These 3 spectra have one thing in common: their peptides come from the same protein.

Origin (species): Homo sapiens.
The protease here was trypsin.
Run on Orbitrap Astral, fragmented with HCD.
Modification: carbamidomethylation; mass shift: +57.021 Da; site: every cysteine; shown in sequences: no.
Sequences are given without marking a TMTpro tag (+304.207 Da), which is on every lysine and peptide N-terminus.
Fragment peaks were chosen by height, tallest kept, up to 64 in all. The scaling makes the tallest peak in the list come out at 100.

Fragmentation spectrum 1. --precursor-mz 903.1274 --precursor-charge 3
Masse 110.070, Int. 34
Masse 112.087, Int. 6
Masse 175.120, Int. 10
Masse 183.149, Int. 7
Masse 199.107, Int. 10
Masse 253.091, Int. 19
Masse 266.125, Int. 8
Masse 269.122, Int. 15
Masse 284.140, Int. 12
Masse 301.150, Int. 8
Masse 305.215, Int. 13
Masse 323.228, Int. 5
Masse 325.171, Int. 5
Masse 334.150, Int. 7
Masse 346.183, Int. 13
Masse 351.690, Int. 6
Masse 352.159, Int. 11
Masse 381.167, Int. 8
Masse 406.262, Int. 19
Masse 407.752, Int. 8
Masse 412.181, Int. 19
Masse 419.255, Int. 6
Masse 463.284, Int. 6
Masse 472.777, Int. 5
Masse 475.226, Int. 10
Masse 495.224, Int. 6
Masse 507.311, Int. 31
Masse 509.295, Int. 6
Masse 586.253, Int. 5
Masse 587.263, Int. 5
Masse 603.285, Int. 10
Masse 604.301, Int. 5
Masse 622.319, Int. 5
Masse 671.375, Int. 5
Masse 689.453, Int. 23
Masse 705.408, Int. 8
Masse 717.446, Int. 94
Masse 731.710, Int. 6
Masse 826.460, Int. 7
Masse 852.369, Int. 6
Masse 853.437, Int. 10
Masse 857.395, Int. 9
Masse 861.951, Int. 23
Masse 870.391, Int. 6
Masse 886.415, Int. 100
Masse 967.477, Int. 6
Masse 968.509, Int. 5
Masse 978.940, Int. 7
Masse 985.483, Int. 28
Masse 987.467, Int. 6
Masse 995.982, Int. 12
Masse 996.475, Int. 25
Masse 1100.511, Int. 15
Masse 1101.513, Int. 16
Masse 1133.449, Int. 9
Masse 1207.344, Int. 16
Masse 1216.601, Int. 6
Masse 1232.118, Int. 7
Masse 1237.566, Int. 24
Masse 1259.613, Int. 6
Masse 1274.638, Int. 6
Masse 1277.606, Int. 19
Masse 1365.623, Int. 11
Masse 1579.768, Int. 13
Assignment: TTPLPEGQTLQHDVPWQEGNR
How sure: 99%
What each peak is: {"110.070": "imm. H", "112.087": "imm. R-NH3", "175.120": "y1", "199.107": "int TP", "253.091": "int HD", "266.125": "int QH", "284.140": "int PW", "305.215": "cleaved tag", "346.183": "y3", "352.159": "int HDV", "406.262": "b1", "412.181": "int PEGQ", "475.226": "y4", "507.311": "b2", "586.253": "y5-NH3", "603.285": "y5", "622.319": "int PLPEGQ", "689.453": "a4", "717.446": "b4", "853.437": "b13-NH3^2", "861.951": "b13^2", "886.415": "y7", "967.477": "y8-H2O", "985.483": "y8", "987.467": "y17-NH3^2", "995.982": "y17^2", "996.475": "y17^2 isotope", "1100.511": "y9", "1101.513": "y9 isotope", "1237.566": "y10", "1365.623": "y11", "1579.768": "y13"}

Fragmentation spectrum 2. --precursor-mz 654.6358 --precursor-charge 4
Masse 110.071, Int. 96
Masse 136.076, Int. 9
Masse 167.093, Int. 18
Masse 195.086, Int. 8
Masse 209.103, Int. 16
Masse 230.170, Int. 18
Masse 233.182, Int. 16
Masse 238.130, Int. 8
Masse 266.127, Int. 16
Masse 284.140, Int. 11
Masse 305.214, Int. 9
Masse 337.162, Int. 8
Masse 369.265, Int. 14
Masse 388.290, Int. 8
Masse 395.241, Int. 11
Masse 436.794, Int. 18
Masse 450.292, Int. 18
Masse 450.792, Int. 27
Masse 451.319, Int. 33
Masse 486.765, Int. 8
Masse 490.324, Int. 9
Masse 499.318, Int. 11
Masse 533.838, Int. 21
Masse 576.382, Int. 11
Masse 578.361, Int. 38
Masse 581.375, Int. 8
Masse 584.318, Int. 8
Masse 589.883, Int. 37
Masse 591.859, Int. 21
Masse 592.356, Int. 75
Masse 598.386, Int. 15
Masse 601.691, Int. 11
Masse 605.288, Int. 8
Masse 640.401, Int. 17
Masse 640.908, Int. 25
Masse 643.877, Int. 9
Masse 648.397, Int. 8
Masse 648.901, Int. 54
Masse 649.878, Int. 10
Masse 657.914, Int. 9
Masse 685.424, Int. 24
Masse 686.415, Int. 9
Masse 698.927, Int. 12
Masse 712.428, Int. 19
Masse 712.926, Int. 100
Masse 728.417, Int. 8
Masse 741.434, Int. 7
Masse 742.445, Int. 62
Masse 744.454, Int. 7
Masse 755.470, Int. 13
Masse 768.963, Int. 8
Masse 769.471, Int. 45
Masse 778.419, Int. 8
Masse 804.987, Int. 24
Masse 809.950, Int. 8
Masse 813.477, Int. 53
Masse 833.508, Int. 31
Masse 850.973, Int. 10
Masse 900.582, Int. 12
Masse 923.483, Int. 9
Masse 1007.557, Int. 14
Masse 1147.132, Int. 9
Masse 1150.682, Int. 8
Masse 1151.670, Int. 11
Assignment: KYPWIQLAGHAGSFK
How sure: 99%
What each peak is: {"110.071": "imm. H", "136.076": "imm. Y", "167.093": "int GH-CO", "195.086": "int GH", "209.103": "int HA", "266.127": "int AGH", "284.140": "int PW", "305.214": "cleaved tag", "337.162": "int AGHA", "369.265": "b1^2", "450.792": "b2^2", "451.319": "y1", "490.324": "b3-H2O^2", "499.318": "b3^2", "592.356": "b4^2", "598.386": "y2", "601.691": "b10^3", "648.901": "b5^2", "685.424": "y3", "712.926": "b6^2", "742.445": "y4", "769.471": "b7^2", "804.987": "b8^2", "809.950": "y12^2", "813.477": "y5", "833.508": "b9^2", "900.582": "b2", "1007.557": "y7"}

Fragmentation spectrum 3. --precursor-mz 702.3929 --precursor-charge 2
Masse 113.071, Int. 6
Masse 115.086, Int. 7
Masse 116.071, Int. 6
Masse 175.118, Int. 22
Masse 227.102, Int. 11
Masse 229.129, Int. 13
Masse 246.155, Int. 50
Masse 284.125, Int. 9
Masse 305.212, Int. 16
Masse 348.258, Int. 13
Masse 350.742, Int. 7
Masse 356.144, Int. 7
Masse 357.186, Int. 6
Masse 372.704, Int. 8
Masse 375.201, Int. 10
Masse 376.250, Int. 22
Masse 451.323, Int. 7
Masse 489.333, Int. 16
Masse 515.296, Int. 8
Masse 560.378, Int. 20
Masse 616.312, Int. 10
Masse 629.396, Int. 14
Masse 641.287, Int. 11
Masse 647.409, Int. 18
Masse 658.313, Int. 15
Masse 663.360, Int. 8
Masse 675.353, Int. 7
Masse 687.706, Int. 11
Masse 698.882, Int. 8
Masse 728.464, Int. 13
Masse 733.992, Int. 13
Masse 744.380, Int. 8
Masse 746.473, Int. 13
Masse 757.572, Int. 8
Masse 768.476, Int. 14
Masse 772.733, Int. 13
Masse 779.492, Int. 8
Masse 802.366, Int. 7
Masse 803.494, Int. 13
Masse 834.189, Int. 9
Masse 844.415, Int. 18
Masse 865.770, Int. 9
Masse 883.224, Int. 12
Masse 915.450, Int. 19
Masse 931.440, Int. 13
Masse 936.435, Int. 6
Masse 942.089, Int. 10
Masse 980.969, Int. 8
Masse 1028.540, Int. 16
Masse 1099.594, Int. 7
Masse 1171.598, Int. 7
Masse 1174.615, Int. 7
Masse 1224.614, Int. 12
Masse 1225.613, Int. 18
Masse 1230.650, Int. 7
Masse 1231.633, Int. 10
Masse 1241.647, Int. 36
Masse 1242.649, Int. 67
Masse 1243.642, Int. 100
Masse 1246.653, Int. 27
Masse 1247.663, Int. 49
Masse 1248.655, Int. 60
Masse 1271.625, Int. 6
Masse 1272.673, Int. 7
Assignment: ALASVGPEEAR
How sure: 99%
What each peak is: {"175.118": "y1", "229.129": "y2-NH3", "246.155": "y2", "284.125": "int GPE", "305.212": "cleaved tag", "348.258": "a1", "356.144": "int PEE", "357.186": "y3-H2O", "375.201": "y3", "376.250": "b1", "489.333": "b2", "560.378": "b3", "629.396": "b4-H2O", "641.287": "y6-NH3", "647.409": "b4", "658.313": "y6", "728.464": "b5-H2O", "746.473": "b5", "803.494": "b6", "844.415": "y8", "915.450": "y9", "1028.540": "y10"}

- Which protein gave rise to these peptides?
  Inositol-trisphosphate 3-kinase B (ITPKB, P27987).

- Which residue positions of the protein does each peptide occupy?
  ALASVGPEEAR (417-427), KYPWIQLAGHAGSFK (667-681), TTPLPEGQTLQHDVPWQEGNR (901-921).

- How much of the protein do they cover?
  They account for 47 of the protein's 946 residues (5%).